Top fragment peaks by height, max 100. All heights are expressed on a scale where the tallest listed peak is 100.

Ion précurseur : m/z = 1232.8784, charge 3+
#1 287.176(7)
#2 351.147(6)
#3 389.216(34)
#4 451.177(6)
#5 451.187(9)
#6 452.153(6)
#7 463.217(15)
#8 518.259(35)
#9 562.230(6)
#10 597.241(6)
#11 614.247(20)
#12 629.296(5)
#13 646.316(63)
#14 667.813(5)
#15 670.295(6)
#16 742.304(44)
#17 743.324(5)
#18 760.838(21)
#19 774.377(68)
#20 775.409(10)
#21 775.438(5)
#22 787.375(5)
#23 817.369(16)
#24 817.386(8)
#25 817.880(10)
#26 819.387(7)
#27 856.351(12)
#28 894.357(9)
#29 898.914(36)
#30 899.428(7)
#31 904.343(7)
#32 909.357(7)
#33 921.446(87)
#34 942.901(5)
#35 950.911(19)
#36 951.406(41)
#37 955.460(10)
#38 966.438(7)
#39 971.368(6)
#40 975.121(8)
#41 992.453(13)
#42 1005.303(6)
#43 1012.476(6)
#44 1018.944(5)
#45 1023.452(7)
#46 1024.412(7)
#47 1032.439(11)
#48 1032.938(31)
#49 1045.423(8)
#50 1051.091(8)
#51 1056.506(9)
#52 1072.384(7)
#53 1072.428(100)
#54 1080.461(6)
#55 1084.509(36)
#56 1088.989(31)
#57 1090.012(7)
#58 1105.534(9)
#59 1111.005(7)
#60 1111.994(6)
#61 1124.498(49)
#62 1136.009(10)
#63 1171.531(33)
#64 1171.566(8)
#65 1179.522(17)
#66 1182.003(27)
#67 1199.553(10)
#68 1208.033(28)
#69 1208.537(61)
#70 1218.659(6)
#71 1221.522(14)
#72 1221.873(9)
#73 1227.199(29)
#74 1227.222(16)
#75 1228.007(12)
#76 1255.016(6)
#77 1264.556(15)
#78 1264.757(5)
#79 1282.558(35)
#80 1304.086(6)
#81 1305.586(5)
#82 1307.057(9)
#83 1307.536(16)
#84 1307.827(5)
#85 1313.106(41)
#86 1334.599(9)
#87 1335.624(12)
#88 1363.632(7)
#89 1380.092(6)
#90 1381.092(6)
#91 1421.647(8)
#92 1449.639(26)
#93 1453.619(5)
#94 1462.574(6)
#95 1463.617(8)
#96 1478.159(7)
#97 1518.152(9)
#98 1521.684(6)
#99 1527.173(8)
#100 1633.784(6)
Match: YDATYQNDTPIGSC(cam)SNLYLADYSYFQQEDVR, probability 99%
Calculated monoisotopic mass: 3695.5998 Da
Precursor mass error: +3.7 ppm
Bonds covered: 23 of 30
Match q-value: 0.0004
Order taken from the database: Y1-T4, P10-I11, C14-S15, D29-R31
Annotated peaks: 389.216 = y3; 451.177 = b4; 451.187 = int. DATY; 463.217 = int. YLAD; 518.259 = y4; 614.247 = b5; 629.296 = y5-NH3; 646.316 = y5; 667.813 = y10^2+; 742.304 = b6; 760.838 = y12^2+; 774.377 = y6; 817.386 = y13^2+; 856.351 = b7; 898.914 = y14^2+; 921.446 = y7; 955.460 = y15^2+; 971.368 = b8; 1012.476 = y16^2+; 1072.428 = b9; 1084.509 = y8; 1136.009 = y18^2+; 1171.531 = y9; 1179.522 = y19^2+; 1208.033 = y20^2+; 1208.537 = y20^2+ iso1; 1227.199 = precursor-NH3^3+; 1282.558 = b11; 1304.086 = y22-H2O^2+; 1313.106 = y22^2+; 1334.599 = y10; 1363.632 = y23^2+; 1449.639 = y11; 1478.159 = y25^2+

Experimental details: Species in the dataset: Pichia kudriavzevii and Pichia kluyveri. Recorded for this sample: material: cells from culture; treatment: mono-culture. Enzymatic digestion was performed using trypsin. Measurements were performed with timsTOF Pro as the instrument.